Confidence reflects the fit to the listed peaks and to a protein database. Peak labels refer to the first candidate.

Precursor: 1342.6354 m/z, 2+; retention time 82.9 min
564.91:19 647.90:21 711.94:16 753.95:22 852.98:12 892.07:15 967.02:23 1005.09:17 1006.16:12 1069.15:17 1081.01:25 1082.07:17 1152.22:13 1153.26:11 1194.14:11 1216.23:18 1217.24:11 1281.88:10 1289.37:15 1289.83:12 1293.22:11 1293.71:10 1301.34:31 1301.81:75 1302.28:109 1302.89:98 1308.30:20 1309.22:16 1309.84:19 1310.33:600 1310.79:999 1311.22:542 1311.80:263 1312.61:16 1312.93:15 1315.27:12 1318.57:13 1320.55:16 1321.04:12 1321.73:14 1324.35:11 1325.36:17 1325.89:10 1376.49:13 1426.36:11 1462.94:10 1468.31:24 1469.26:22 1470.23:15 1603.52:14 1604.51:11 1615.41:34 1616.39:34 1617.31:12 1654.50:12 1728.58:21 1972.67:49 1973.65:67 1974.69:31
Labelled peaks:
- 753.95: y6
- 967.02: y8
- 1081.01: y9
- 1308.30: y11
- 1468.31: y12
- 1615.41: y13
- 1728.58: y14
- 1972.67: y16
- 1082.07: y9 13C
- 1309.22: y11 13C
- 1469.26: y12 13C
- 1616.39: y13 13C
- 1973.65: y16 13C
Top candidate: [+229.1629]-FSTM[+15.9949]PFLFC[+57.0215]NINNVC[+57.0215]NFASR
Confidence: 90%
PTMs: a TMT 6/10/11-plex tag on the N-terminus, oxidation on M4, carbamidomethylation on C9 and carbamidomethylation on C15
Monoisotopic mass: 2683.2548 Da
Mass error: +0.5 ppm
Explained intensity: 10%
Backbone bonds with an ion: 8 of 19
From protein: Collagen alpha-1(IV) chain (COL4A1, P02462)
Position in protein: 1497-1516
Taxon: Homo sapiens

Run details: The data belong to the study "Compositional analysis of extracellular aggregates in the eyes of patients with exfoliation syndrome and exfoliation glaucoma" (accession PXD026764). The specimen is from Homo sapiens. Lens capsule and aqueous humor from cataract surgery patients with exfoliation syndrome or exfoliation glaucoma were compared with cataract controls using TMT proteomics. The aim was to define the composition of exfoliation material and find biomarkers. Experimental condition: material: lens capsule; fraction: 40% acetonitrile elution step. Digestion enzyme: trypsin. The spectra come from Orbitrap Fusion, and fragmentation was by CID. Fragment m/z values are accurate only to about 0.5.